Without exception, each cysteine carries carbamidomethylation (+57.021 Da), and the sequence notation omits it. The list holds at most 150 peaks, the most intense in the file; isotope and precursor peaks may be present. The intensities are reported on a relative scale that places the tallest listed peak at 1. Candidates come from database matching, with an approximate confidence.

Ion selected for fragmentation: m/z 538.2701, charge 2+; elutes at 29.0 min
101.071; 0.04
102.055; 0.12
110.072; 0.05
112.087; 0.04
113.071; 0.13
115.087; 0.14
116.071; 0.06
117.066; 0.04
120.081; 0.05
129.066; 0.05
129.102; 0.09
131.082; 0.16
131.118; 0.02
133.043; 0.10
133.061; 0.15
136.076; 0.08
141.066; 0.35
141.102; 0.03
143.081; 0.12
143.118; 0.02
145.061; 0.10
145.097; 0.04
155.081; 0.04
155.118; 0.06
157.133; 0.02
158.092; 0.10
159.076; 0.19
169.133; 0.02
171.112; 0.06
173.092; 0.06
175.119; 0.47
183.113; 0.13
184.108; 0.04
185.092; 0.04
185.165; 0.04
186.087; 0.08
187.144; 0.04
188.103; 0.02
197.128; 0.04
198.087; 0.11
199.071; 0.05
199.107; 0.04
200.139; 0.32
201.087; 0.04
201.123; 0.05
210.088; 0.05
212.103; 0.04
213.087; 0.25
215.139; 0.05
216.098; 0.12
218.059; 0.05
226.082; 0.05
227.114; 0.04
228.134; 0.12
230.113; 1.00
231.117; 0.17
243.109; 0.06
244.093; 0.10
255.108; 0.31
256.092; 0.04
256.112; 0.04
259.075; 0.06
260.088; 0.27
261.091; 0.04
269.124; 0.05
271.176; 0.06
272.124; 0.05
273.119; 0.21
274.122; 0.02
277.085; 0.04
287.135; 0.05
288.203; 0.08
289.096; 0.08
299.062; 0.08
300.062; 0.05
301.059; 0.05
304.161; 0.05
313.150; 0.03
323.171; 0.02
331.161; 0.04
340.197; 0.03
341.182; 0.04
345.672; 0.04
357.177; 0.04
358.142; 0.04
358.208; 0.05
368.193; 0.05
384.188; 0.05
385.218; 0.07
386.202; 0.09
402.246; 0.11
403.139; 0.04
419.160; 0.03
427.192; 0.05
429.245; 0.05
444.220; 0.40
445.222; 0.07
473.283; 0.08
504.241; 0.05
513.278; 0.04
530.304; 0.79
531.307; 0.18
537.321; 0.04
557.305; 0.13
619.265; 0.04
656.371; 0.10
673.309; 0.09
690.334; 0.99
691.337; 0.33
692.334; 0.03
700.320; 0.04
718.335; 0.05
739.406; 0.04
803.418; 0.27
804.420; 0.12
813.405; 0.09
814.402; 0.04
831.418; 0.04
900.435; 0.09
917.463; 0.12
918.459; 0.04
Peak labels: y_1 +R at 175.12 | y_2 +L at 288.20 | y_3 +N at 402.25 | y_4 +A at 473.28 | y_5 +G at 530.30 | y_6 +C at 690.33 | y_6++ at 345.67 | y_7 +L at 803.42 | y_8 +N at 917.46 | b_2 +GT at 159.08 | b_3 +N at 273.12 | b_4 +L at 386.20 | y_1-NH3 at 158.09 | y_2-NH3 at 271.18 | y_3-NH3 at 385.22 | y_5-NH3 at 513.28 | y_6-NH3 at 673.31 | y_8-NH3 at 900.44 | b_2-H2O at 141.07 | b_3-H2O at 255.11 | b_3-NH3 at 256.09 | b_4-H2O at 368.19 | a_2 at 131.08 | a_4 at 358.21 | internal GA-CO at 101.07 | internal GA at 129.07 | internal AN at 186.09 | internal TN-CO at 188.10 | internal TN-H2O at 198.09 | internal NL-CO at 200.14 | internal TN at 216.10 | internal CG at 218.06 | internal NL at 228.13 | internal GAN at 243.11 | internal LC at 274.12 | internal CGA at 289.10 | internal CGAN at 403.14 | immonium R-NH3 at 112.09 | immonium C(cam) at 133.04 | b_3-H2O M+1 at 256.11 | y_5 M+1 at 531.31 | y_6 M+1 at 691.34 | y_7 M+1 at 804.42 | y_8 M+1 at 918.46
Shortlist: {"GTNLCGANLR": "99%"}
Formula: C42H74N16O15S
Calculated mass: 1074.5240 Da
Matched intensity: 53%
Observed mass: 1074.526 Da
Residues the ladder does not order: G1-T2

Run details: The analysed material came from Synechococcus elongatus PCC 7942 = FACHB-805. Experimental condition: strain: PCC 7942; material: isolated thylakoid membranes; genotype: wild type; medium: BG11; treatment: growth light (40 µmol photons m-2 s-1); time: 14 days. Protease: trypsin. Note that the instrument was Q Exactive.